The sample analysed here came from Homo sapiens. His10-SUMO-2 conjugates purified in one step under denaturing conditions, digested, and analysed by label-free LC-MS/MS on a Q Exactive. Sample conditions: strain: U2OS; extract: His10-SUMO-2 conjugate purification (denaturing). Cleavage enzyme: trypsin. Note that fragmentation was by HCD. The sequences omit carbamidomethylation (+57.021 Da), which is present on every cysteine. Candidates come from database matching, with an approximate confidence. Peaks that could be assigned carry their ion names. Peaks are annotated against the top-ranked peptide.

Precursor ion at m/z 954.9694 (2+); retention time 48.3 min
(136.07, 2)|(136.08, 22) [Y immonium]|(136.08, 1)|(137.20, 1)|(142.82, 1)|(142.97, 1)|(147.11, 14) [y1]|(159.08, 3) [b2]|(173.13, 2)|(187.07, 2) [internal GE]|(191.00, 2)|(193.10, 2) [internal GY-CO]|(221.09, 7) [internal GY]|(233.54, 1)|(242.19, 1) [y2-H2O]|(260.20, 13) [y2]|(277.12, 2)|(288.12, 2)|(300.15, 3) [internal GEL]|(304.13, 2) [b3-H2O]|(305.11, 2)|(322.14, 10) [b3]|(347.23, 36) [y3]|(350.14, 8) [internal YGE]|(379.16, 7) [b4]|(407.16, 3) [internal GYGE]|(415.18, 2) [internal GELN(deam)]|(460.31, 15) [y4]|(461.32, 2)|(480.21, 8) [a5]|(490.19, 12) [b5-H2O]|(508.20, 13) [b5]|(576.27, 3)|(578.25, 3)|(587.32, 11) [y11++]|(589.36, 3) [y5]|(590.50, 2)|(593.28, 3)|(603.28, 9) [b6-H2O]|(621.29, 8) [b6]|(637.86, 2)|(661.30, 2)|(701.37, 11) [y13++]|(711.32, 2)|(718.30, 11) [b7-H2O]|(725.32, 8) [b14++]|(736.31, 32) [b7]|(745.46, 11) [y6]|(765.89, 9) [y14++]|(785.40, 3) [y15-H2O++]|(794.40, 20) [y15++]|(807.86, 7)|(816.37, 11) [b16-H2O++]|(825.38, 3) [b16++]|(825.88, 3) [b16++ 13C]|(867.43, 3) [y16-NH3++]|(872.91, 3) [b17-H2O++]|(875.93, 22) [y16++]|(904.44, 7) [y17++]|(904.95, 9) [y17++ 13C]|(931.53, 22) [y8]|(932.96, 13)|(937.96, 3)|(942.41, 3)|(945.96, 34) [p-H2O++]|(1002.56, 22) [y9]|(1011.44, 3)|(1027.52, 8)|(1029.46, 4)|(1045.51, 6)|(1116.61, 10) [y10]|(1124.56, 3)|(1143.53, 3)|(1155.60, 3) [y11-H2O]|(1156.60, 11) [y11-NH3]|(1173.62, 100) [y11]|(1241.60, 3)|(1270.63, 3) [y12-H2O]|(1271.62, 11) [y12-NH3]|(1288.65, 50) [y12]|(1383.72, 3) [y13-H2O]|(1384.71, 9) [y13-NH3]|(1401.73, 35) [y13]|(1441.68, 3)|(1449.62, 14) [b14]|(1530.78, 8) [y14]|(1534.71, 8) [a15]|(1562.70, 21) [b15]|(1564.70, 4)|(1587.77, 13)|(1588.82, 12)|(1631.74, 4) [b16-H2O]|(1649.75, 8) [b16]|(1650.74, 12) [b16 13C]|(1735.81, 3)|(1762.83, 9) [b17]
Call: TGYGELN(deam)GNAGEREISLK (prob. 99%)
PTMs: deamidation on N7
Source protein: FMR1-interacting protein NUFIP2 (NUFIP2, Q7Z417)
Protein's organism: Homo sapiens
Measured neutral mass: 1907.924 Da
Order taken from the database: G11-E12